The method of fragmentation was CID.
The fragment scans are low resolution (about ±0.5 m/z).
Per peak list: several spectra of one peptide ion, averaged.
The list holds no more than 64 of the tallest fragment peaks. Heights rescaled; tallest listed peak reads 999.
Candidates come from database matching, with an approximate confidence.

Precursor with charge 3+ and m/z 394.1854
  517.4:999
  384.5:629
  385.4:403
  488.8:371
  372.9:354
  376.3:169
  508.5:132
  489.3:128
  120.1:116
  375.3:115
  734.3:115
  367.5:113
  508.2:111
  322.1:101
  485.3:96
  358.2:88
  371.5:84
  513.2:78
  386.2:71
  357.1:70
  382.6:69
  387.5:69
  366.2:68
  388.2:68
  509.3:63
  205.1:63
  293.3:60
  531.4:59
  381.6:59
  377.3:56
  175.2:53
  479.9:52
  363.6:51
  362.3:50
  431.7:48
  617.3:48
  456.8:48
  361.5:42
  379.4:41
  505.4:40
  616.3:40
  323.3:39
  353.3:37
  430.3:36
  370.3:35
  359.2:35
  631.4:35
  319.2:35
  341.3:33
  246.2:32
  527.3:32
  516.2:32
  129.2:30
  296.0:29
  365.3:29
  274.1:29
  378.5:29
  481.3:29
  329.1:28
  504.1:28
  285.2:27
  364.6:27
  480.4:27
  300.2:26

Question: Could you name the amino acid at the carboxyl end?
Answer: Arginine, i.e. R.

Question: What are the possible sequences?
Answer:
#1 FGNKPEGEM(ox)R [0.99]

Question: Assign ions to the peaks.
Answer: 120.1: imm F | 175.2: y1 | 205.1: b2 | 322.1: y2 | 367.5: y6^2 | 488.8: y8^2 | 508.2: y4 | 517.4: y9^2 | 734.3: y6

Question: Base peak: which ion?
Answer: m/z 517.4 is y9^2: the last 9 residues (GNKPEGEMR), charge 2+.

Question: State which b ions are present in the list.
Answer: b2.

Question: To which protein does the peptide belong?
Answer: Uncharacterized ABC transporter ATP-binding protein C825.01 (SPCC825.01, Q9USH9), residues 684 to 693.

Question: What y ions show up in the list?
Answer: y1, y2, y4, y6, y8 and y9.